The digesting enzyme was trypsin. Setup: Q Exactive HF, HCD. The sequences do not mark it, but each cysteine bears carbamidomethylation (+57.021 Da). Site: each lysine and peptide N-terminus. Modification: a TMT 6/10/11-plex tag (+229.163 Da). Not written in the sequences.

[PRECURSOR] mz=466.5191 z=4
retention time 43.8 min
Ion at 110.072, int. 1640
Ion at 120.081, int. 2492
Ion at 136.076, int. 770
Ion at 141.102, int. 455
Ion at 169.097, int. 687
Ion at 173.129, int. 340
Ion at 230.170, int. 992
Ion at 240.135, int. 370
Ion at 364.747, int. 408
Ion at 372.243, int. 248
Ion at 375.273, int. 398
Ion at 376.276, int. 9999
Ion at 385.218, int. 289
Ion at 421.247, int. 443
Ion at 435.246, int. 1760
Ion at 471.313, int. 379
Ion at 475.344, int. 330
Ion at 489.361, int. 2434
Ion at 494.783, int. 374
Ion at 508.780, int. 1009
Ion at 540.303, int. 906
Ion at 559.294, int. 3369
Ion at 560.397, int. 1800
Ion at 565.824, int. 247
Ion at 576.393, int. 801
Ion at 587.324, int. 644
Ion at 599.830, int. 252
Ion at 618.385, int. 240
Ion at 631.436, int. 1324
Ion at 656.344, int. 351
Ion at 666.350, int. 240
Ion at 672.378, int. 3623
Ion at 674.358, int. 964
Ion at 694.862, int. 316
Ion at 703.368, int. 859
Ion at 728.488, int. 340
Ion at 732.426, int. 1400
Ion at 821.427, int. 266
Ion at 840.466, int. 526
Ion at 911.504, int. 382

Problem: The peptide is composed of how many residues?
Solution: Number of residues: 13.

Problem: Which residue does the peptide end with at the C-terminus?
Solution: That is lysine (K).

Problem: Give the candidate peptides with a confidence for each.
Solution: {"AAVFNHFISDGVK": "99%"}

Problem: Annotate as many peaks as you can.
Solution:
| m/z | ion |
|---|---|
| 110.072 | immonium H |
| 120.081 | immonium F |
| 230.170 | intact tag |
| 372.243 | b2 |
| 376.276 | y1 |
| 435.246 | b6++ |
| 471.313 | b3 |
| 475.344 | y2 |
| 508.780 | b7++ |
| 599.830 | b9-H2O++ |
| 618.385 | b4 |
| 666.350 | b10++ |
| 694.862 | b11++ |
| 732.426 | b5 |
Looks chimeric with: VDDLPAALK, charge 3, m/z 467.29; its peaks: y2 489.361, b3 559.294, y3 560.397, y4 631.436, b4 672.378, y5 728.488, b6 840.466, b7 911.504